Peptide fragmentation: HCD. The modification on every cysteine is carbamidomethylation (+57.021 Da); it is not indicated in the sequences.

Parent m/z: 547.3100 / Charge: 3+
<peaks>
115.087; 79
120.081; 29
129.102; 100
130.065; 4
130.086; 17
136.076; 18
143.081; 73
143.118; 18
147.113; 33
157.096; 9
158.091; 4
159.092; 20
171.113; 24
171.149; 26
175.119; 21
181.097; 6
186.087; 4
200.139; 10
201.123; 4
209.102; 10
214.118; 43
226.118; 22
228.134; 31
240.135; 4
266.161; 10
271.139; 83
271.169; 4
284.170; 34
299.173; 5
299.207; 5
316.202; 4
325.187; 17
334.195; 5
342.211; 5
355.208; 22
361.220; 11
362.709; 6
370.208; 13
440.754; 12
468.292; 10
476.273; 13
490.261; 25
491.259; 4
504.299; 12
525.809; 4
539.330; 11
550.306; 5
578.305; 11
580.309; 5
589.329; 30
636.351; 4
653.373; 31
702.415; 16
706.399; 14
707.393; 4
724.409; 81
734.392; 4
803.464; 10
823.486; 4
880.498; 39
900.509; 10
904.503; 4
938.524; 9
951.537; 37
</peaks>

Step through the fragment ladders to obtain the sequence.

The precursor ion at m/z 547.3100 carries charge 3+, so its neutral mass is 1638.908 Da.

Starting from water plus a proton (19.018), the y series reads from the C-terminus:
y1 147.113: +128.095 = K
y2 284.170: +137.057 = H
y3 355.208: +71.038 = A
y4 468.292: +113.084 = L/I
y5 539.330: +71.038 = A
y6 653.373: +114.043 = N
y7 724.409: +71.036 = A
y8 823.486: +99.077 = V
y9 880.498: +57.012 = G
y10 951.537: +71.039 = A
Last y ion to MH+: 688.38 = residues left unassigned

Partial sequence: [688.38 Da]AGVANALAHK. Leu and Ile weigh the same, so both are written L.

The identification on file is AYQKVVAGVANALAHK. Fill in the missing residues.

AYQKVV weighs 688.391, for the gap of 688.38.
Its calculated mass is 1638.921 Da, and the precursor gives 1638.908.

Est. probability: 0.90
Annotation: 147.113: y1, 284.170: y2, 355.208: y3, 468.292: y4, 539.330: y5, 653.373: y6, 724.409: y7, 362.709: y7^2+, 823.486: y8, 880.498: y9, 440.754: y9^2+, 951.537: y10, 476.273: y10^2+, 525.809: y11^2+, 491.259: b4, 129.102: y1-18, 130.086: y1-17, 266.161: y2-18, 636.351: y6-17, 228.134: internal VAG, 299.173: internal NAL, 370.208: internal ANAL, 136.076: immonium Y